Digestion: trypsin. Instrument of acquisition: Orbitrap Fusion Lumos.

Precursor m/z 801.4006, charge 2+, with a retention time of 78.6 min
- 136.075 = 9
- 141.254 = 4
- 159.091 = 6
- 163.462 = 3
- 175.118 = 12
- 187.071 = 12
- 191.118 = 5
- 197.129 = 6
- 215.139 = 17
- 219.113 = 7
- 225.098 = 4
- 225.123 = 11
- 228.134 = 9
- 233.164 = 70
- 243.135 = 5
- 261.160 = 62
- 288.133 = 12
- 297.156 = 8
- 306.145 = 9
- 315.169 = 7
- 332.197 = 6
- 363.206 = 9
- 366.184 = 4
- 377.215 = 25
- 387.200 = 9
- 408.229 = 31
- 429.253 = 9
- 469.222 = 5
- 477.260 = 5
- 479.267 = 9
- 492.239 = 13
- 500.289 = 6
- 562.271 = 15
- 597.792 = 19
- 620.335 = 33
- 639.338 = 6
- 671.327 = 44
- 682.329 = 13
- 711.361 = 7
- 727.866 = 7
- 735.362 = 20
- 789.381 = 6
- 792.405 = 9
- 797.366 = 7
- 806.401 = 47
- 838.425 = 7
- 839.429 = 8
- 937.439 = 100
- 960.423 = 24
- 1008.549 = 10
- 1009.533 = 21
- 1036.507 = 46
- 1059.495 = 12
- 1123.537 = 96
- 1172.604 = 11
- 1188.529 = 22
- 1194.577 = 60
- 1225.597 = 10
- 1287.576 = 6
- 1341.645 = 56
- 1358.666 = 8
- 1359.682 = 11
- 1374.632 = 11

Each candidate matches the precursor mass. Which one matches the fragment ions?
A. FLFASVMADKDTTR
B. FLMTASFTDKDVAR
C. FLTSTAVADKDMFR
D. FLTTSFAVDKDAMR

The answer is FLFASVMADKDTTR, option A. Matching b and y ions: 20 for A, 5 for B, 5 for C and 6 for D.

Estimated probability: 0.99
Peak identities: 175.118 (y1), 377.215 (y3), 492.239 (y4), 620.335 (y5), 735.362 (y6), 806.401 (y7), 937.439 (y8), 469.222 (y8²⁺), 1036.507 (y9), 1123.537 (y10), 562.271 (y10²⁺), 1194.577 (y11), 597.792 (y11²⁺), 1341.645 (y12), 671.327 (y12²⁺), 727.866 (y13²⁺), 261.160 (b2), 408.229 (b3), 479.267 (b4), 1225.597 (b11), 789.381 (y7-NH3), 233.164 (a2), 792.405 (precursor-H2O²⁺), 187.071 (internal AD), 191.118 (internal FA-CO), 219.113 (internal FA), 288.133 (internal FAS-H2O), 306.145 (internal FAS), 332.197 (internal LFA)